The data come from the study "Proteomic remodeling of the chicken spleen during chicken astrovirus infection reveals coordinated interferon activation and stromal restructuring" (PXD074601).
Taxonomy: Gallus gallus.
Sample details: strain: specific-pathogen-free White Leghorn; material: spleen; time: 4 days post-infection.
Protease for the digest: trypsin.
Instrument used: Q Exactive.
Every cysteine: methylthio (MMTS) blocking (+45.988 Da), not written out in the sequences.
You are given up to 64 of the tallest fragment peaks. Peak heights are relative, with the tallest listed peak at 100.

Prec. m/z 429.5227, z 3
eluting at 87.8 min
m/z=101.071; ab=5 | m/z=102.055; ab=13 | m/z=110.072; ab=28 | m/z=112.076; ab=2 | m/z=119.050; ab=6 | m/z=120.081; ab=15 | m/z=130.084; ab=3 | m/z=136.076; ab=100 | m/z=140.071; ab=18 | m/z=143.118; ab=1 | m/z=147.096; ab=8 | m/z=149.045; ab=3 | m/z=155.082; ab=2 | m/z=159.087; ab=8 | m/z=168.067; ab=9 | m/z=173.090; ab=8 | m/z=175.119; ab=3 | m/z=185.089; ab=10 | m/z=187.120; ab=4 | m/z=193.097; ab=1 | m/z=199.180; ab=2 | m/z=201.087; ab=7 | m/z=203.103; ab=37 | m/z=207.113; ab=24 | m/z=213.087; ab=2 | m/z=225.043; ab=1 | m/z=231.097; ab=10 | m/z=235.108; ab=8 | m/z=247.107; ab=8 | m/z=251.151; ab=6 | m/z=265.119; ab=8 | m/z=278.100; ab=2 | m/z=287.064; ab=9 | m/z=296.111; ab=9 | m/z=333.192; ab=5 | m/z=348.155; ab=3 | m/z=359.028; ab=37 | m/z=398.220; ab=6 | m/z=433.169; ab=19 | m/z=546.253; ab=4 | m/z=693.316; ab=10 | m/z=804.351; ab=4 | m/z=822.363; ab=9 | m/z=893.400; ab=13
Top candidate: TEYAEFLHCK (very strong)
PTMs: only the fixed ones
Chemical formula: C57H83N13O17S2
Intensity explained: 72%
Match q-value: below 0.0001
Species: Gallus gallus
Assigned peaks:
102.055,Imm-E
110.072,Imm-H
120.081,Imm-F
136.076,Imm-Y
173.090,int(AE-CO)
201.087,int(AE)
203.103,a2
207.113,int(YA-CO)
213.087,b2-H2O
231.097,b2
235.108,int(YA)
251.151,int(LH)
265.119,y4-NH3^2
278.100,y2-H2O
287.064,int(HC)
296.111,y2
348.155,int(AEF)
398.220,int(FLH)
433.169,y3
546.253,y4
693.316,y5
804.351,y6-H2O
822.363,y6
893.400,y7